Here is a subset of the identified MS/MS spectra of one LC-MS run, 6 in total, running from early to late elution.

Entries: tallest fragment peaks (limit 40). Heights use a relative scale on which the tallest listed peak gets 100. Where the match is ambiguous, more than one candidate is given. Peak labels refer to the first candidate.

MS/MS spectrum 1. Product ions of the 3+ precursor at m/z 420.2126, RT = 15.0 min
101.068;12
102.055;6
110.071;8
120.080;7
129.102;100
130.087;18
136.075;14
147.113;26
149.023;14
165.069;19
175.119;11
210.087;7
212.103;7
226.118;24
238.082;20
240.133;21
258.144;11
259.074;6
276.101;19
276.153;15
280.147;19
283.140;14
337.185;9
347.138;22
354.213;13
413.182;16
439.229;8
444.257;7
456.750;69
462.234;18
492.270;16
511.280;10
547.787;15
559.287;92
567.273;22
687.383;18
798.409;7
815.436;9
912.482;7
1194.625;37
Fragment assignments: 129.10 y1-H2O, 559.29 y4, 456.75 y7++, 147.11 y1, 226.12 int. PQ, 347.14 b3, 280.15 y4++, 276.10 b2, 687.38 y5, 130.09 y1-NH3, 462.23 y3, 413.18 int. PWE, 492.27 y8++, 276.15 y2, 547.79 y9-NH3++, 283.14 b3-CH4SO, 354.21 int. PQK, 258.14 y2-H2O, 815.44 y6, 798.41 y6-NH3, 212.10 b2-CH4SO, 102.06 immonium E, 259.07 b2-NH3
First choice: M[+15.9949]QAPQKPWEK
Posterior probability: 99%
Explained intensity: 71%
Bonds covered: 8 of 9
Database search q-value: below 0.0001
Taxon: Sordaria macrospora

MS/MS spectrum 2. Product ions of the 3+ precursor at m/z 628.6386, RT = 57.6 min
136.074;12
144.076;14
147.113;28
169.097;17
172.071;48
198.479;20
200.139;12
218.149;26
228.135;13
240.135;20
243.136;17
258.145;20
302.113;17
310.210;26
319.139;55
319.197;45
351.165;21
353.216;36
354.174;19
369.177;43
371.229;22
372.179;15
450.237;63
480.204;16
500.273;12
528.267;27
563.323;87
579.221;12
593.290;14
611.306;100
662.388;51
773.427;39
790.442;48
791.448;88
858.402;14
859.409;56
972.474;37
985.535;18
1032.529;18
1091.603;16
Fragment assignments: 563.32 y5, 450.24 y4, 319.14 b3, 662.39 y6, 172.07 b2, 790.44 y7, 319.20 y3, 773.43 y7-NH3, 147.11 y1, 218.15 y2, 302.11 b3-NH3, 144.08 a2, 228.14 int. VQ, 579.22 b5, 200.14 y2-H2O
First choice: NGFMESQGSGVQVIMTAK
Posterior probability: 99%
Explained intensity: 44%
Bonds covered: 10 of 17
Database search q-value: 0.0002
Taxon: Sordaria macrospora

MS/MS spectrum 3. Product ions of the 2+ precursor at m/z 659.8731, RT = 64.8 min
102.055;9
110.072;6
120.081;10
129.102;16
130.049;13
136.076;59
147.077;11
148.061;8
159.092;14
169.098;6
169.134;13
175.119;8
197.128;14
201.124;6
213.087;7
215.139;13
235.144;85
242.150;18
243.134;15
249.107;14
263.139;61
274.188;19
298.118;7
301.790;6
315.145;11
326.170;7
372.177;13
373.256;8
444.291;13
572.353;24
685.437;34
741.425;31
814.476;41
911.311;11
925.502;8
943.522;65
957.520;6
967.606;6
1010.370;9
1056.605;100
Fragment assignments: 1056.61 y9, 235.14 a2, 943.52 y8, 263.14 b2, 136.08 immonium Y, 814.48 y7, 685.44 y6, 572.35 y5, 274.19 y2, 242.15 int. LQ, 243.13 int. IE, 444.29 y4, 372.18 int. IEE, 215.14 int. IE-CO, 102.06 immonium E, 373.26 y3, 925.50 y8-H2O
First choice: YVIEELQAVRV
Posterior probability: 99%
Explained intensity: 71%
Bonds covered: 8 of 10
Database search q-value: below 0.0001
Taxon: Sordaria macrospora

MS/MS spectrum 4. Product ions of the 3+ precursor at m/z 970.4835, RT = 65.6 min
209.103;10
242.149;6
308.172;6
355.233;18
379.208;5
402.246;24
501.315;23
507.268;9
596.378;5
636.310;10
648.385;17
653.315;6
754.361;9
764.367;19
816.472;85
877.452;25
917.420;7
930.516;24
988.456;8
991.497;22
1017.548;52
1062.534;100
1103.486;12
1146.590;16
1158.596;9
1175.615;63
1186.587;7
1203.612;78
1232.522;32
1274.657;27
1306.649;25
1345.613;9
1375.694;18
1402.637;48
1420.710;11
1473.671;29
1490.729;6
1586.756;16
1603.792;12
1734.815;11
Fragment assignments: 1062.53 b10, 816.47 y7, 1203.61 y11, 1175.62 b11, 1017.55 y9, 1274.66 y12, 1306.65 b12, 877.45 b8, 402.25 y3, 930.52 y8, 501.32 y4, 991.50 b9, 764.37 b7, 1375.69 y13, 648.39 y5, 1586.76 y15-NH3, 1146.59 y10, 1603.79 y15, 1734.82 y16, 1420.71 b13, 636.31 b6, 209.10 b2, 507.27 b5, 1158.60 b11-NH3, 1186.59 y11-NH3, 242.15 int. QL, 308.17 b3, 379.21 b4
First choice: HAVAQEQLNAIMNNTAGESNPAFVNLR
Posterior probability: 99%
Explained intensity: 80%
Bonds covered: 22 of 26
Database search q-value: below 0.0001
Taxon: Sordaria macrospora
Probably mixed in: LLQLAGIEDAYTSSSGSTK, charge 2, m/z 970.99; its peaks: 355.23 b3, 596.38 b6, 653.32 y7, 754.36 y8, 917.42 y9, 988.46 y10, 1103.49 y11, 1232.52 y12, 1345.61 y13, 1402.64 y14, 1473.67 y15

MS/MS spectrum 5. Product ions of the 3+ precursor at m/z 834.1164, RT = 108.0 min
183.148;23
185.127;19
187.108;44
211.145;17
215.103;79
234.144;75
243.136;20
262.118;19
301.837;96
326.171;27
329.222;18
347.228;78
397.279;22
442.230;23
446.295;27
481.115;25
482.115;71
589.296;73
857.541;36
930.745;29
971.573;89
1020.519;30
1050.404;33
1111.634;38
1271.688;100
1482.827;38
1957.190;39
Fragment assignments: 1271.69 y12, 215.10 b2, 347.23 y3, 234.14 y2, 589.30 b5, 187.11 a2, 857.54 y8, 446.30 y4, 326.17 int. PID, 183.15 int. PI-CO, 442.23 b4, 262.12 int. NF, 211.15 int. PI
First choice: DVINFLSETPIDGQNGLQIVLSK
Posterior probability: 90%
Explained intensity: 52%
Bonds covered: 8 of 22
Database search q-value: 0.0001
Taxon: Sordaria macrospora

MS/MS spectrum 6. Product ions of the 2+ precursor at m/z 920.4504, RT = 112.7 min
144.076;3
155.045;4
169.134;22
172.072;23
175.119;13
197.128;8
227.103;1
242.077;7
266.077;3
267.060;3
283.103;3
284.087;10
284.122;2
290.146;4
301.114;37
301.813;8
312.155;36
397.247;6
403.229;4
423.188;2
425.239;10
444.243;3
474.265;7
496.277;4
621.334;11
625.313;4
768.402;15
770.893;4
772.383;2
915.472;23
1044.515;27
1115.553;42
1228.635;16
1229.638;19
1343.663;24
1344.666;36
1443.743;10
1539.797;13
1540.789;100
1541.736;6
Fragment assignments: 1115.55 y9, 301.11 b3, 1344.67 y11 M+1, 312.16 int. PVD, 1044.52 y8, 1343.66 y11, 915.47 y7, 172.07 b2, 169.13 int. PV-CO, 1229.64 y10 M+1, 1228.64 y10, 768.40 y6, 175.12 y1, 621.33 y5, 284.09 b3-NH3, 425.24 int. PVDL, 197.13 int. PV, 474.27 y4, 496.28 int. PVDLA, 155.05 b2-NH3, 290.15 y2, 403.23 y3, 144.08 a2, 283.10 b3-H2O, 284.12 int. GEP, 227.10 int. EP
First choice: NGEPVDLAEFFFALDR
Posterior probability: 99%
Explained intensity: 70%
Bonds covered: 13 of 15
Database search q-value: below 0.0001

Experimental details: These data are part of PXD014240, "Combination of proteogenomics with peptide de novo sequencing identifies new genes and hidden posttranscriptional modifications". This sample is of Sordaria macrospora origin. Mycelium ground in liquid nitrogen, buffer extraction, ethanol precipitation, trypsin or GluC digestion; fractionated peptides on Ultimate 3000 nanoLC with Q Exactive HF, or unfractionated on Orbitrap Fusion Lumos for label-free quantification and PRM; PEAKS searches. Sample details: strain: R19027 (wild type); genotype: wild type; genome: PRJNA391581; material: mycelium; time: 7 days; medium: BMM liquid medium; method: trypsin digestion, pH 8. Proteolysis was carried out with trypsin.